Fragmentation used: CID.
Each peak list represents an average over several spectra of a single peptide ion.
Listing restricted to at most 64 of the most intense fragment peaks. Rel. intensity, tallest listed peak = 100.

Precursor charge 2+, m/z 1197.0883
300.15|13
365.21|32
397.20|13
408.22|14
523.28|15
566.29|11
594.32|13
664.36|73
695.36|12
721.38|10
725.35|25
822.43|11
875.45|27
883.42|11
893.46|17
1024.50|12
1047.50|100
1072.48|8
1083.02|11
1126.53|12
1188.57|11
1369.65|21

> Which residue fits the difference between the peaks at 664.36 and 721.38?
Difference 57.02, in line with glycine (G) (residue mass 57.02).

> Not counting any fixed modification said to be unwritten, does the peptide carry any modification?
Yes. What should be reported: acetylation on the N-terminus.

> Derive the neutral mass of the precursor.
First m/z − 1.00728, then × 2: 2392.162 Da.

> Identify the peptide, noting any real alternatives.
(+42.01)-VSAPPAVGTAMPSLDFDTSVFNK, 99%

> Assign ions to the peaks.
300.15 = b3 | 365.21 = internal-PPAV | 397.20 = b4 | 408.22 = y3 | 523.28 = internal-PPAVGT | 594.32 = y5 | 664.36 = b7 | 695.36 = y6 | 721.38 = b8 | 822.43 = b9 | 875.45 = b10-H2O | 893.46 = b10 | 1024.50 = b11 | 1047.50 = y20²⁺ | 1072.48 = y9 | 1083.02 = y21²⁺ | 1126.53 = y22²⁺ | 1188.57 = parent-NH3²⁺ | 1369.65 = y12

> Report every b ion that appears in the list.
b3, b4, b7, b8, b9, b10 and b11.

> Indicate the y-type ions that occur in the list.
y3, y5, y6, y9, y12, y20, y21 and y22.